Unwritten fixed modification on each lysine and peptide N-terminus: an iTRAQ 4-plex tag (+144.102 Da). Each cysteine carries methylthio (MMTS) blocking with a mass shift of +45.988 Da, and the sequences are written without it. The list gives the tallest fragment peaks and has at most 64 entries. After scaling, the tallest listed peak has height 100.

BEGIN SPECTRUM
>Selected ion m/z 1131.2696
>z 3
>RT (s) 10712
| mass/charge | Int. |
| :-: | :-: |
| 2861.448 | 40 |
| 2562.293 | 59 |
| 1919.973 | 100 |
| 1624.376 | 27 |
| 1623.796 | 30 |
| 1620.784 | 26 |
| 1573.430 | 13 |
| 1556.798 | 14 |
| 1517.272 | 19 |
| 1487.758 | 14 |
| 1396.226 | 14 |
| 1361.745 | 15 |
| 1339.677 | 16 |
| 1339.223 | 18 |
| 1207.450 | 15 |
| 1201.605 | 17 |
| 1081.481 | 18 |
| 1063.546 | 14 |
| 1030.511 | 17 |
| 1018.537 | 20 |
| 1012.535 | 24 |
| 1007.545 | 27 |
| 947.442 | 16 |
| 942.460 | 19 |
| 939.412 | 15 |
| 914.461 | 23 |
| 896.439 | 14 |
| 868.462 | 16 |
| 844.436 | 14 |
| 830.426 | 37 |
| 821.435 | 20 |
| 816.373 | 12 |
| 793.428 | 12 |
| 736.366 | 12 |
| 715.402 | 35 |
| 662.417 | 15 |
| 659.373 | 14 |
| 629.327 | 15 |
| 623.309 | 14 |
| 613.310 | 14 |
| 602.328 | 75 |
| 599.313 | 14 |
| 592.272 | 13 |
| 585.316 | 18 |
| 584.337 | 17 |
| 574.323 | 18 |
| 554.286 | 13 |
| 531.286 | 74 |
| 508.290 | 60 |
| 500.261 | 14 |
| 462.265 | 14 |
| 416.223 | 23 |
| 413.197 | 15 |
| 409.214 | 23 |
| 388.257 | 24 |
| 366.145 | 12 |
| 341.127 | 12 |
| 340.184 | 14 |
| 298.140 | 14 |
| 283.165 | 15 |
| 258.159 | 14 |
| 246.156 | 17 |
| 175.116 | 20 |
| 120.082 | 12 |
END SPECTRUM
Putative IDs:
1) TIGDAIDLSLLTDGLEAEREQGITIDVAYR, probability 90%
Modified residues: only the fixed ones; Formula: C144[13C]3H243N38[15N]O52; Matched intensity: 45%; Bond coverage: 12 of 29; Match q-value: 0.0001; From protein: sulfate adenylyltransferase (DN052_11855, A0A2W1KH45); Position in protein: 62-91; Protein's organism: Acidithiobacillus ferrooxidans; Observed mass: 3390.787 Da; Residues the ladder does not order: G3-D4, L8-D13, G14-Q21, G22-I25, A28-Y29
Interpreted peaks: 1919.973 (y17); 602.328 (b5); 531.286 (b4); 508.290 (y4); 2562.293 (y23); 2861.448 (y26); 830.426 (b7); 715.402 (b6); 1007.545 (y9); 1012.535 (b9-H2O); 409.214 (y3); 175.116 (y1); 1517.272 (y28^2+); 574.323 (a5); 246.156 (b1); 623.309 (y5)

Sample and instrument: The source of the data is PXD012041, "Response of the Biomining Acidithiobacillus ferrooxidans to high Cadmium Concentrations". The analysed material came from Acidithiobacillus ferrooxidans ATCC 53993. Conditions of this sample: strain: ATCC 53993; material: cells; itraq mix: control (114), adapted to 100 mM CdSO4 (115), 60 min shock in 75 mM CdSO4 (116). Proteins were digested with trypsin. Acquired on TripleTOF 5600.